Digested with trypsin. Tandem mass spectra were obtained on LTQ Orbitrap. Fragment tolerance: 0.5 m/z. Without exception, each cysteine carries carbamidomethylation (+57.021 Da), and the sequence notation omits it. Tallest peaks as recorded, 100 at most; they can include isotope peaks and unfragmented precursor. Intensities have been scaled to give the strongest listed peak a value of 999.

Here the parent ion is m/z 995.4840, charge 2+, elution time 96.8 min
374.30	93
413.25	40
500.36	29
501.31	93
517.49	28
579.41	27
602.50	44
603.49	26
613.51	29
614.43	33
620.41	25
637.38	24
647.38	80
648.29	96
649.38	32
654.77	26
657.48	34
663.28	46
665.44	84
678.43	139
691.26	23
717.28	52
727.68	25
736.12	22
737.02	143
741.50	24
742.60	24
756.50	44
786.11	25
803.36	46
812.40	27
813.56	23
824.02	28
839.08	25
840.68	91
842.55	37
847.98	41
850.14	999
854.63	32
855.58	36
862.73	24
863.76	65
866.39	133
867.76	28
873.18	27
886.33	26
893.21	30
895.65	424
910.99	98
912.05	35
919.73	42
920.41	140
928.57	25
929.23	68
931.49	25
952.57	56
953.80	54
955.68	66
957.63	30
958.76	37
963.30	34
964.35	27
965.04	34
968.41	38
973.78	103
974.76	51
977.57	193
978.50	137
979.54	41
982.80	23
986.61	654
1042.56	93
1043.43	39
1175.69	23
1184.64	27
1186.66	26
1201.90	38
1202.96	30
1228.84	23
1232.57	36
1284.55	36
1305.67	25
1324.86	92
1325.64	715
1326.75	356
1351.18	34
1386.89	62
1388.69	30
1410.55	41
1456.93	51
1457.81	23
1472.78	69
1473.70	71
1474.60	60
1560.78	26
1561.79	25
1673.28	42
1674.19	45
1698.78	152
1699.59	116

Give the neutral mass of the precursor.
A neutral mass of 1988.953 Da follows from (m/z − 1.00728) × 2.

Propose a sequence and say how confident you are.
QYPEFPWSDVQAEIFK[+6.0201] (99%)

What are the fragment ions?
413.25  y3
613.51  y5
741.50  y6
840.68  y7
955.68  y8
1042.56  y9
1325.64  y11
1472.78  y12
737.02  y12(2+)
1698.78  y14
850.14  y14(2+)
665.44  b5
500.36  b4-H2O
501.31  b4-NH3
647.38  b5-H2O
648.29  b5-NH3
1232.57  b10-NH3
1560.78  b13-NH3
637.38  a5
920.41  a7
986.61  p-H2O(2+)
649.38  b5-NH3 M+1
1043.43  y9 M+1
1326.75  y11 M+1
1473.70  y12 M+1
1561.79  b13-NH3 M+1
1699.59  y14 M+1

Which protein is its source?
Tubulin--tyrosine ligase-like protein 12 (Ttll12, Q3UDE2), residues 533 to 548.

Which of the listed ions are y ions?
y3, y5, y6, y7, y8, y9, y11, y12 and y14.

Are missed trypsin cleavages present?
None were missed.

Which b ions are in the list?
b5.